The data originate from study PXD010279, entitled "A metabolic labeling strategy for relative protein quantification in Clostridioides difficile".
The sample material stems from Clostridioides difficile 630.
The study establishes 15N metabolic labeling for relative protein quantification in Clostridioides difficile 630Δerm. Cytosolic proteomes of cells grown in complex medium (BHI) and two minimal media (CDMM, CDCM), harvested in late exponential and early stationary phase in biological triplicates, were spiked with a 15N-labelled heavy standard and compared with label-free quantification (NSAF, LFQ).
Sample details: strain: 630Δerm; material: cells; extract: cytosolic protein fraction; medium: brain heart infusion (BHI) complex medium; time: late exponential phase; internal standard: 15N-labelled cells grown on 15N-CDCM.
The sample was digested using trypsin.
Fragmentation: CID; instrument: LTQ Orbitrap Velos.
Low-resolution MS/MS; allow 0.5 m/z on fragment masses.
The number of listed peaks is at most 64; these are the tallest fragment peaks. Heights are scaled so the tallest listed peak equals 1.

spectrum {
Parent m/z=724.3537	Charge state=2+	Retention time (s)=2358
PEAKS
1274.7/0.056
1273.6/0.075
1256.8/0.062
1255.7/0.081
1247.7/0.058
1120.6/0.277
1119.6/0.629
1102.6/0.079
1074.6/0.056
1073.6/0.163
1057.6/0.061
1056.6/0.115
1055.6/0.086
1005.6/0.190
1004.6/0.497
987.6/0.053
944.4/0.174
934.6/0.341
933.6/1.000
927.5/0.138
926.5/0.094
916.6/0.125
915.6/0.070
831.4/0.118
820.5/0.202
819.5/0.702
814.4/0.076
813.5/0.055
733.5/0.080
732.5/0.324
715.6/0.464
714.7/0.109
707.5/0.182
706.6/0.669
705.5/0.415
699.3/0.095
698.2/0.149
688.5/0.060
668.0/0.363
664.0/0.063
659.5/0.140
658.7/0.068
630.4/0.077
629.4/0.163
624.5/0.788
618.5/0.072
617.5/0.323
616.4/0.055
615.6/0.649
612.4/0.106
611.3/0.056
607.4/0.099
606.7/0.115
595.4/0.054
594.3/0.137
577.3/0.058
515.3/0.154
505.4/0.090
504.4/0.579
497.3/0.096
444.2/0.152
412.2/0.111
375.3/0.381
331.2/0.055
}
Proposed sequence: LSQDANSDIESIR [secure]
Chemical formula: C58H98N18O25; Monoisotopic mass: 1446.6951 Da; Neutral mass: 1446.693 Da; Stretches of unproven order: S11-I12
Peak labels: y_8 933.6, y_11 2+ 624.5, y_7 819.5, y_10 1119.6, y_4 504.4, y_9 1004.6, precursor-H2O 2+ 715.6, y_3 375.3, y_12 2+ 668.0, y_8 iso1 934.6, y_6 732.5, y_5 617.5, y_10 iso1 1120.6, y_7 iso1 820.5, y_9 iso1 1005.6, b_9 944.4, b_10 1073.6, b_6 629.4, b_5 515.3, b_4 444.2, b_9-NH3 927.5, y_8-NH3 or a_9 916.6, b_8 831.4, b_10-NH3 1056.6, b_6-NH3 612.4, b_5-H2O 497.3, b_9-H2O 926.5, y_4 iso1 505.4, b_10-H2O 1055.6, b_12-H2O 1255.7, y_6 iso1 733.5, y_10-NH3 1102.6, b_6 iso1 630.4, b_8-NH3 814.4, b_12 1273.6, y_5 iso1 618.5, y_8-H2O 915.6, b_10-NH3 iso1 1057.6, a_7 688.5, y_11 1247.7, b_10 iso1 1074.6, b_6-H2O 611.3, b_12 iso1 1274.7, b_8-H2O 813.5, y_9-NH3 987.6